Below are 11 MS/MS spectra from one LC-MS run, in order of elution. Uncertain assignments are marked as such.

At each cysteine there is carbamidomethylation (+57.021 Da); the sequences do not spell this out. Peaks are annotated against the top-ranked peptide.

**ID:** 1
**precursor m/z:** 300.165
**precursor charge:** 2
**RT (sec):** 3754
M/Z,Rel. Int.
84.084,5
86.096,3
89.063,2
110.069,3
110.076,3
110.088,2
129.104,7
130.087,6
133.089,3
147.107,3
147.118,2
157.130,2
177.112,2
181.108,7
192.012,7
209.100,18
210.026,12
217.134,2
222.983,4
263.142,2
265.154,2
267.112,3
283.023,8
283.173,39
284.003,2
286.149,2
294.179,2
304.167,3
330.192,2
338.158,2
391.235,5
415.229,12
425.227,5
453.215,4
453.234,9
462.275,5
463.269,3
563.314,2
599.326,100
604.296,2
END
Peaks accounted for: -
Best candidate: no reliable match

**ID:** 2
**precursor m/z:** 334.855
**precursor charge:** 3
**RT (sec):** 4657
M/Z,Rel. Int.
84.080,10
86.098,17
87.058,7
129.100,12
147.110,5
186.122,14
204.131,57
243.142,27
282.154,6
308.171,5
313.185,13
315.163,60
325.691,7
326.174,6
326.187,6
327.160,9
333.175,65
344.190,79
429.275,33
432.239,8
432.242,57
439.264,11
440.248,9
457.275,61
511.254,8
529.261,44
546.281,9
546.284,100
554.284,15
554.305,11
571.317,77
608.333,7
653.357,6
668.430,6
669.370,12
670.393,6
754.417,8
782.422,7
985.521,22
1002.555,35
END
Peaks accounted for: 84.080 (imm K-NH3), 86.098 (imm L/I), 129.100 (y1-H2O), 147.110 (y1), 186.122 (y2-H2O), 204.131 (y2), 243.142 (b2), 315.163 (y3-H2O), 326.174 (b3-H2O), 327.160 (b3-NH3), 333.175 (y3), 344.190 (b3), 429.275 (a4), 432.242 (y4), 439.264 (b4-H2O), 440.248 (b4-NH3), 457.275 (b4), 529.261 (y5-NH3), 546.284 (y5), 554.284 (b5-NH3), 571.317 (b5), 653.357 (b6-NH3), 670.393 (b6), 1002.555 (precursor)
Best candidate: KNTLNVEGK (prob. 0.99)
PTMs: none | Matched intensity: 85% | Protein: Lipoprotein (F7218_01875, A0A7K1NZ10)

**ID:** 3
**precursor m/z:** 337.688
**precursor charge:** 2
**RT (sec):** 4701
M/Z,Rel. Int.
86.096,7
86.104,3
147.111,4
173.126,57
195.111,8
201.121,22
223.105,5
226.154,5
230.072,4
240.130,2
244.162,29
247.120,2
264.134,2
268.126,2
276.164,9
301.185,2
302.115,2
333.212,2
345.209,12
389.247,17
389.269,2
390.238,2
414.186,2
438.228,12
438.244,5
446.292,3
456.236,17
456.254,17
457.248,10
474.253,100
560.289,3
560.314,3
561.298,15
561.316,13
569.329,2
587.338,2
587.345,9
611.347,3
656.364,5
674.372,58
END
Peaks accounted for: -
Best candidate: none found

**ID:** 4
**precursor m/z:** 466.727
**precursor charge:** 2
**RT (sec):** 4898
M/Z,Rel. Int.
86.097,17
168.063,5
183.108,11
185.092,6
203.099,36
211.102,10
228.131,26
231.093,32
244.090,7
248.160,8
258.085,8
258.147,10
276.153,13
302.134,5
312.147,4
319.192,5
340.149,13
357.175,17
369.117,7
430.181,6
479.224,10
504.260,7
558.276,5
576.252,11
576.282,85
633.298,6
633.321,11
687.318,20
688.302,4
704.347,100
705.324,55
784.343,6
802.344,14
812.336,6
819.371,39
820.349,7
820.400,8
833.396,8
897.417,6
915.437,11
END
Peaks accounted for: 86.097 (imm L/I), 228.131 (b2), 244.090 (int(NE)), 248.160 (y2), 319.192 (y3), 340.149 (b3-NH3), 357.175 (b3), 479.224 (y4), 558.276 (y5-H2O), 576.282 (y5), 687.318 (y6-H2O), 688.302 (y6-NH3), 705.324 (y6), 802.344 (y7-NH3), 819.371 (y7)
Best candidate: LNEPCATK (prob. 0.99)
PTMs: only the fixed ones | Matched intensity: 49%

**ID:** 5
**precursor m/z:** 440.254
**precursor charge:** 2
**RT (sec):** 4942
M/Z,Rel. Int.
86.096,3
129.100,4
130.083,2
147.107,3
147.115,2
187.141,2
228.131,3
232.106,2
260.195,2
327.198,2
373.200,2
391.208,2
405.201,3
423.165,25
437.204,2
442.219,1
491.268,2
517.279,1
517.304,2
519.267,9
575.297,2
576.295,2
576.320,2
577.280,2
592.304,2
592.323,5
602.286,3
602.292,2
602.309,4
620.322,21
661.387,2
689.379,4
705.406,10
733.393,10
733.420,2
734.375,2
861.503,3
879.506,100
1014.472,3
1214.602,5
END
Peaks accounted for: 86.096 (imm L/I), 147.115 (y1), 260.195 (y2), 373.200 (b3-H2O), 391.208 (b3), 519.267 (b4), 592.323 (a5), 602.309 (b5-H2O), 620.322 (b5), 705.406 (y6-H2O), 733.393 (b6), 879.506 (precursor)
Best candidate: RFSQTIK (prob. 0.60)

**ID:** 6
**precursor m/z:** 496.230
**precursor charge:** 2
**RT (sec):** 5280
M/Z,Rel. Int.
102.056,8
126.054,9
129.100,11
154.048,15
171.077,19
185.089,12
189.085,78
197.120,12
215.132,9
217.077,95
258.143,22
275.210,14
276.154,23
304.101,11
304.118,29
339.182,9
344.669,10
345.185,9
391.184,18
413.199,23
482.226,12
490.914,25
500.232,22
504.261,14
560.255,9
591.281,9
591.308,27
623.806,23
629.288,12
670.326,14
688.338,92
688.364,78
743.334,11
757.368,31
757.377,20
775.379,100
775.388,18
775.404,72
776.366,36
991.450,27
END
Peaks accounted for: 102.056 (imm E), 189.085 (a2), 258.143 (y2-H2O), 276.154 (y2), 304.118 (b3), 391.184 (y3), 504.261 (y4), 591.308 (y5), 688.364 (y6), 757.368 (y7-H2O), 775.379 (y7)
Best candidate: SESPSIDEK (prob. 0.99)
PTMs: none | Matched intensity: 39% | Protein: Ribonucleoside-diphosphate reductase subunit alpha (nrdA, P55982)

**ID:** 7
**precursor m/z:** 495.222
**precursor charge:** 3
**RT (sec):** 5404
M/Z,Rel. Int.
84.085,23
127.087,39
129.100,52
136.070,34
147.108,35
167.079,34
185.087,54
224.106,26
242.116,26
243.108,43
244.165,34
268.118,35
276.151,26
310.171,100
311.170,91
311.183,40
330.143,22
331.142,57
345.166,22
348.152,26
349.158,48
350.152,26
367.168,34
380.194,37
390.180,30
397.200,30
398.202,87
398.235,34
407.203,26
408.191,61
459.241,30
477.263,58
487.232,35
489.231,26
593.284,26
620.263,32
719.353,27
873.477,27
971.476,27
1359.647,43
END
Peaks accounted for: -
Best candidate: no peptide assigned

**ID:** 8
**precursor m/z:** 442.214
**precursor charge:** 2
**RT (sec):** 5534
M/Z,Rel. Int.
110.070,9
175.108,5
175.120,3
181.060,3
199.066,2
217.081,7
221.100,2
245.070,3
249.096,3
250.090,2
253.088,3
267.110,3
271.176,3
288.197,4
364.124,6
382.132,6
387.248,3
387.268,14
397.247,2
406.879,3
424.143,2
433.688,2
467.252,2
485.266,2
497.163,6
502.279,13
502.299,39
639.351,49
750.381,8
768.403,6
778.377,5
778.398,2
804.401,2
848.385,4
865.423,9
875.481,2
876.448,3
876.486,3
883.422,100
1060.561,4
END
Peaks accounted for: 110.070 (imm H), 175.120 (y1), 217.081 (a2), 249.096 (int(EH-H2O)), 267.110 (int(EH)), 271.176 (y2-NH3), 364.124 (b3-H2O), 382.132 (b3), 387.268 (y3), 485.266 (y4-NH3), 497.163 (b4), 502.299 (y4), 639.351 (y5), 750.381 (y6-H2O), 768.403 (y6), 883.422 (precursor)
Best candidate: DEHDVLR (prob. 0.99)
PTMs: none | Matched intensity: 75%

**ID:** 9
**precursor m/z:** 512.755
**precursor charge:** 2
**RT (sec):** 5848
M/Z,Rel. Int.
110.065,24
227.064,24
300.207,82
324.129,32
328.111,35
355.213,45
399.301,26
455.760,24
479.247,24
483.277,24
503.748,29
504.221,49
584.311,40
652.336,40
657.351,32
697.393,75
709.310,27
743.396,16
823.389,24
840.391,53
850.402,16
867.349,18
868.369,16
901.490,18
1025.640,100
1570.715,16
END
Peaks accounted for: -
Best candidate: no reliable match

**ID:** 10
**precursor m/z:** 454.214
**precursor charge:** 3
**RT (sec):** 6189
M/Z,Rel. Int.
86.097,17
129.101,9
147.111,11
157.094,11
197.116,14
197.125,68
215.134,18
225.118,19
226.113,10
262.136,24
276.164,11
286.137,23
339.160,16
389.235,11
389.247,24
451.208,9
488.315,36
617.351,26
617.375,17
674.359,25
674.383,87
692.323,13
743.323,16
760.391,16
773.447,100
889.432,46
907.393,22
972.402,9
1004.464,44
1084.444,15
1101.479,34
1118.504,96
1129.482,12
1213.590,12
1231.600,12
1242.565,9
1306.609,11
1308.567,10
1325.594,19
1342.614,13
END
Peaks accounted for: 86.097 (imm L/I), 129.101 (y1-H2O), 147.111 (y1), 215.134 (a2), 225.118 (b2-H2O), 262.136 (y2), 339.160 (b3-H2O), 760.391 (y6), 889.432 (y7), 1004.464 (y8), 1101.479 (y9-NH3), 1118.504 (y9), 1213.590 (y10-H2O), 1231.600 (y10)
Best candidate: ELNDERDNIDK (prob. 0.99)
PTMs: none | Matched intensity: 38%

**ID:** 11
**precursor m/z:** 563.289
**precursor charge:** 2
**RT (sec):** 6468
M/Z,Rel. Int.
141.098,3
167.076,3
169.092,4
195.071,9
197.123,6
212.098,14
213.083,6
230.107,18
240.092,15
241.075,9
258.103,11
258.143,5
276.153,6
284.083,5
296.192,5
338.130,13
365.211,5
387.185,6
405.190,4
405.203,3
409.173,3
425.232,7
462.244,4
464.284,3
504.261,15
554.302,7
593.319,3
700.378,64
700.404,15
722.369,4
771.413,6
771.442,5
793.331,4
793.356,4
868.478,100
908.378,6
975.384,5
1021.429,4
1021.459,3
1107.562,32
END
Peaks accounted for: -
Best candidate: not identified

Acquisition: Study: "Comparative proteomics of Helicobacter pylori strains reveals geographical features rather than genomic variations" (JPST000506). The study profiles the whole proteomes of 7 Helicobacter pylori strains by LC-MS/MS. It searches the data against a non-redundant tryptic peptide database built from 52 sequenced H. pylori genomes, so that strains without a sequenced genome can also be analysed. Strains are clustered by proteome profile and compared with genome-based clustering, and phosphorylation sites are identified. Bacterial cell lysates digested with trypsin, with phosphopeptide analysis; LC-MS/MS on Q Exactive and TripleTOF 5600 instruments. Recorded for this sample: organism: Helicobacter pylori. Digestion enzyme: trypsin.